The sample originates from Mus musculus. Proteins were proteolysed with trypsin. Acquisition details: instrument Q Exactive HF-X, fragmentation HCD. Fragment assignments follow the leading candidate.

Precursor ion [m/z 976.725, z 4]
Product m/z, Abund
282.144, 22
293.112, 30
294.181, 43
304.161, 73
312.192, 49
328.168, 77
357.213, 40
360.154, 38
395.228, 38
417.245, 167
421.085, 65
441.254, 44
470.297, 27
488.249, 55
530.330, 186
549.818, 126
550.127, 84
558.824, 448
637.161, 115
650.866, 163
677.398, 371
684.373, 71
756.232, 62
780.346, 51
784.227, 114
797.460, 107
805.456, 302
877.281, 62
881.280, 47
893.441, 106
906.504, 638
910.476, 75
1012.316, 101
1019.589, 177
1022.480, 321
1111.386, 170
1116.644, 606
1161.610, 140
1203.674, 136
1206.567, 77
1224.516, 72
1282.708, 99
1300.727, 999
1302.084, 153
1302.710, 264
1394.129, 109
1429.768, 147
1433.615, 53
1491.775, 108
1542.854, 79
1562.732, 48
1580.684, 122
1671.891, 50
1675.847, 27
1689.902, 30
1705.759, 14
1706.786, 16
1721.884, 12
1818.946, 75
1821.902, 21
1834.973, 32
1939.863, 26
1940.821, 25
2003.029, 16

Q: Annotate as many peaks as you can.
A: 304.161 (y(2) +ER), 417.245 (y(3) +L), 530.330 (y(4) +I), 677.398 (y(5) +F), 805.456 (y(6) +Q), 906.504 (y(7) +T), 1019.589 (y(8) +L), 1116.644 (y(9) +P), 558.824 (y(9)++), 1203.674 (y(10) +S), 1300.727 (y(11) +P), 650.866 (y(11)++), 1429.768 (y(12) +E), 1542.854 (y(13) +L), 1671.891 (y(14) +E), 1834.973 (y(15) +Y), 1161.610 (y(19)++), 1675.847 (y(28)++), 549.818 (y(9)-H2O++), 1282.708 (y(11)-H2O), 282.144 (int(PSP)), 293.112 (int(YE)), 294.181 (int(PLT-H2O)), 312.192 (int(PLT)), 328.168 (int(PMV)), 357.213 (int(IDK)), 360.154 (int(PFD)), 395.228 (int(PSPL)), 441.254 (int(PMVI)), 470.297 (int(IDKL)), 488.249 (int(PFDK)), 684.373 (int(PMVIDK))

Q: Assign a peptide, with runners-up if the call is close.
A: {"FSCTDCEPMVIDKLPFDKYELEPSPLTQFILER": "secure"}

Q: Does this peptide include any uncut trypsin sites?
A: 2 left uncut: after K13 and K18.

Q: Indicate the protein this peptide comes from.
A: Integrator complex subunit 6 (Ints6, Q6PCM2), residues 309 to 341.

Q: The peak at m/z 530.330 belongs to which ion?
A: The annotation at m/z 530.330 is y(4), which stands for the last 4 residues (ILER), charge 1+.

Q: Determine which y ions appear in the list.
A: y2, y3, y4, y5, y6, y7, y8, y9, y10, y11, y12, y13, y14, y15, y19 and y28.